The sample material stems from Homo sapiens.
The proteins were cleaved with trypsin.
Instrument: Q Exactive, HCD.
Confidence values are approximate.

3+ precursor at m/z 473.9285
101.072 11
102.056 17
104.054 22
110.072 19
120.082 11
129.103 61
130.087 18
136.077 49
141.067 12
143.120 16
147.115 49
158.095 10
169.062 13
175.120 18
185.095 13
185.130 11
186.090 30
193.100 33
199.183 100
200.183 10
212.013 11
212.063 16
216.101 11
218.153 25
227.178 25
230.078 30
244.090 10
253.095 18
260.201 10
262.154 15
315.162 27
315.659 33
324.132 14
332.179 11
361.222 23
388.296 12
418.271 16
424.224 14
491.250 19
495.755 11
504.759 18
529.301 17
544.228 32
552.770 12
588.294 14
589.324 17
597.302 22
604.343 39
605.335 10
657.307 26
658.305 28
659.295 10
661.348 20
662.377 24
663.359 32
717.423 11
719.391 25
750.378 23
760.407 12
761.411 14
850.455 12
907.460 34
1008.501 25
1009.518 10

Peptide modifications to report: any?
Nope.

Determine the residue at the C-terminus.
The residue is lysine (K).

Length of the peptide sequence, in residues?
Residues: 13.

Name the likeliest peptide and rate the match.
LIANTGMDTDKIK
How sure: 99%

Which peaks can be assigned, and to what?
147.12 y1+
260.20 y2+
388.30 y3+
907.46 y8+
504.76 y9++
597.30 y11++
227.18 b2+
129.10 y1-H2O+
130.09 y1-NH3+
495.76 y9-H2O++
588.29 y11-H2O++
199.18 a2+
104.05 imm(M)

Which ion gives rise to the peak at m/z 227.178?
The peak at m/z 227.178 is b2+: the first 2 residues (LI), charge 1+.

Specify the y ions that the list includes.
y1, y2, y3, y8, y9 and y11.

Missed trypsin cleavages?
Missed cleavages: 1; C-terminal to K11.